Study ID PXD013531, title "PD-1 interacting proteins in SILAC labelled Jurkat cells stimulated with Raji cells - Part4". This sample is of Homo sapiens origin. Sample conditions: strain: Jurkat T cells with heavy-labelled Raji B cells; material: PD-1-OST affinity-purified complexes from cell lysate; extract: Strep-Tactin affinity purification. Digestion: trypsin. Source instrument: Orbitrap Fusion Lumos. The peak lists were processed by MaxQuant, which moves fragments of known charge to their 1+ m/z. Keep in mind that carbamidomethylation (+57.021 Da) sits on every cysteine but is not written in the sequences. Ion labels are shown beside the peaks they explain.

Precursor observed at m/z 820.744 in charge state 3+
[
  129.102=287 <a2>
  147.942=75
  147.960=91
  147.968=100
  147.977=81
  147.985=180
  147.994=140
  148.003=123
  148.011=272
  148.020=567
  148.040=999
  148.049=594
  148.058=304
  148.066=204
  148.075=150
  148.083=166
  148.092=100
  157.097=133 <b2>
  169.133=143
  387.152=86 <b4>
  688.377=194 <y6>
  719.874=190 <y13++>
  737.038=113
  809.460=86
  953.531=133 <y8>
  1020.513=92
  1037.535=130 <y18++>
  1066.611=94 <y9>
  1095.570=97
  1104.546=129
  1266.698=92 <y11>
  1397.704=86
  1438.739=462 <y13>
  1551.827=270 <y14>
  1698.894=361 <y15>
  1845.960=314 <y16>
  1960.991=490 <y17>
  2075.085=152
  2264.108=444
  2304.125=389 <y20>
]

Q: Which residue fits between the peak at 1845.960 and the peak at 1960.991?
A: The gap amounts to 115.031; the matching residue is aspartate (D) at residue mass 115.027.

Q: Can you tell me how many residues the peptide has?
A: Length: 22 residues.

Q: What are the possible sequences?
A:
- GVDDLDFFIGDEAIEK[Label:13C(6)15N(2)]PTYATK[Label:13C(6)15N(2)] (very high, 99%)

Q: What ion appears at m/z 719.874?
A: m/z: 719.874 | Ion: y13++ | Description: the last 13 residues (GDEAIEKPTYATK), charge 2+

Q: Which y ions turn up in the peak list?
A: y6, y8, y9, y11, y13, y14, y15, y16, y17, y18 and y20.

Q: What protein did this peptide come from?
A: Actin-related protein 3 (ACTR3, P61158), residues 54 to 75.